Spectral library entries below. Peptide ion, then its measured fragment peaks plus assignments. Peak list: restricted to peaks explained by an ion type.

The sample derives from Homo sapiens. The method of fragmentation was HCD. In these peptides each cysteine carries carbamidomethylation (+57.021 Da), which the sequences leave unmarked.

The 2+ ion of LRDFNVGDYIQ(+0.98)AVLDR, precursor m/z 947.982
290.145 = 8 "y2"
403.229 = 22 "y3"
502.298 = 10 "y4"
573.335 = 33 "y5"
702.377 = 18 "y6"
815.460 = 12 "y7"
938.976 = 11 "precursor-H2O²⁺"
939.469 = 40 "precursor-NH3²⁺"
978.523 = 60 "y8"
1093.551 = 12 "y9"
1150.573 = 100 "y10"
1193.581 = 6 "b10"
1249.641 = 29 "y11"
1322.633 = 6 "b11"
1346.654 = 3 "y12-NH3"
1363.685 = 33 "y12"
1393.661 = 4 "b12"
1492.731 = 3 "b13"
1510.752 = 36 "y13"
1608.752 = 4 "y14-NH3"
1625.781 = 68 "y14"
Estimated probability: 0.99